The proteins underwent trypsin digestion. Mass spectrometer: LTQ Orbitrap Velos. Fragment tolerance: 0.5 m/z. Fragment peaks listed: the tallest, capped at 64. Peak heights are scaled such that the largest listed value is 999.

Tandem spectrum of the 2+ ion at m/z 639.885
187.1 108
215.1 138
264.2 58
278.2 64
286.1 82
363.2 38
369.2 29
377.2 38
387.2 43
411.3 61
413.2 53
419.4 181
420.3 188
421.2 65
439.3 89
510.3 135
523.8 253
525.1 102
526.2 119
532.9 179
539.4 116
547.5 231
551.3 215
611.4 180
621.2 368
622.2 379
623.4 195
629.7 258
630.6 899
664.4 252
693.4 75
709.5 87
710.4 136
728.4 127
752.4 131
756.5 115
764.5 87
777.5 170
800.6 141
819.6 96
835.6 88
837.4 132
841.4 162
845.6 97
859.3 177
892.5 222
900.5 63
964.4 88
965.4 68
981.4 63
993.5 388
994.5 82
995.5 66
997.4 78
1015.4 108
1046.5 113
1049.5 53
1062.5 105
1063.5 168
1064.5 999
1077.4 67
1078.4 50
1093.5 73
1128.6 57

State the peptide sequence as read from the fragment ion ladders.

The precursor sits at m/z 639.885 with charge 2+, so the neutral mass is 1277.755 Da.

y series, C-terminal end first, starting from the mass of water plus a proton (19.018):
y2 264.2: +245.2 = perhaps M + N (order unknown)
y3 363.2: +99.0 = V
y4 420.3: +57.1 = G
y5 551.3: +131.0 = M
y6 664.4: +113.1 = L/I
y7 777.5: +113.1 = L/I
y8 892.5: +115.0 = D
y9 993.5: +101.0 = T
y10 1064.5: +71.0 = A
Interval from the last y ion to the full peptide (MH+): 214.3 = perhaps D + V, or L/I + T (order unknown)

b ladder, read from the N-terminal end, beginning with a proton (1.007):
b2 215.1: +214.1 = perhaps D + V, or L/I + T (order unknown)
b3 286.1: +71.0 = A
b4 387.2: +101.1 = T
b(n) 728.4: +341.2 = an unassigned stretch
b(n) 859.3: +130.9 = M
b(n) 1015.4: +156.1 = perhaps R, or G + V (order unknown)
b(n) 1128.6: +113.2 = L/I
Step from the final b ion to the whole peptide (MH+ - H2O): 132.2 = an unassigned stretch

Together the steps give [214.1 Da]ATDLLMGVL[132.2 Da], with each open stretch written as its mass. L stands for leucine or isoleucine, which have the same mass.

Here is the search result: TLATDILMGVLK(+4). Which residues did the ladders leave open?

214.1: TL, 214.132 by calculation
132.2: K(+4), 132.120 by calculation
Its calculated mass is 1277.757 Da, and the precursor gives 1277.755.

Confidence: 99%
Peak annotations:
a2 187.1
b2 215.1
y2 264.2
b3 286.1
y3 363.2
b4-H2O 369.2
b4 387.2
y4 420.3
y4 13C 421.2
y10^2+ 532.9
y5 551.3
p-H2O^2+ 630.6
y6 664.4
b7-H2O 710.4
b7 728.4
y7 777.5
b8-H2O 841.4
b8 859.3
y8 892.5
y9 993.5
y9 13C 994.5
b10-H2O 997.4
b10 1015.4
y10 1064.5
b11 1128.6